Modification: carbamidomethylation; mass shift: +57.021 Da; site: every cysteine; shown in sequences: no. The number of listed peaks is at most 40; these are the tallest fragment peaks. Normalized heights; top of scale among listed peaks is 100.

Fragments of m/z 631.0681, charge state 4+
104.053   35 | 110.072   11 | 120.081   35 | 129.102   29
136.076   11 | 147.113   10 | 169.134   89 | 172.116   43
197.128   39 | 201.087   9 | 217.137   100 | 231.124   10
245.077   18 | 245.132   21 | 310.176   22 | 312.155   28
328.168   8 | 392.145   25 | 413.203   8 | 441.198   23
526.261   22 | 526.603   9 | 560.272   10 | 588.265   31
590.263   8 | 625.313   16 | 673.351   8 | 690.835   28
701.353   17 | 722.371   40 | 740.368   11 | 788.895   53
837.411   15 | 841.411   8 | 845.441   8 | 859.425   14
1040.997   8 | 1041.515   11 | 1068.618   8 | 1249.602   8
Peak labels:
147.113 y1 +K
310.176 y2 +Y
625.313 y5 +VSE
722.371 y6 +P
859.425 y7 +H
690.835 y11²⁺
740.368 y12²⁺ +V
788.895 y13²⁺ +P
845.441 y14²⁺ +L
1040.997 y17²⁺ +DEF
245.132 b2 +ML
129.102 y1-H2O
841.411 y7-H2O
217.137 a2
169.134 int. PV-CO
197.128 int. PV
245.077 int. DE
312.155 int. PVD
328.168 int. PVM
392.145 int. DEF
413.203 int. PVSE
441.198 int. PVDE
588.265 int. PVDEF
590.263 int. PVMFD
701.353 int. PVDEFL
104.053 immonium M
110.072 immonium H
120.081 immonium F
136.076 immonium Y
Leading candidate: MLPVDEFLPVMFDKHPVSEYK
How sure: almost certain
PTMs: none | Monoisotopic mass: 2520.2433 Da | Precursor error: +0.0 ppm | Intensity explained: 83% | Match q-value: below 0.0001 | Protein match: Procollagen galactosyltransferase 1 (COLGALT1, Q8NBJ5) | Protein positions: 518-538 | Species: Homo sapiens | Precursor neutral mass: 2520.243 Da | Stretches of unproven order: M1-L2, P3-V4, D5-F7, M11-K14, V17-E19

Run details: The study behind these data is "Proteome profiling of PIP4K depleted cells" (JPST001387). This sample is of Homo sapiens origin. The sample: strain: U2OS; material: cells. Protease: trypsin. Instrument: Q Exactive.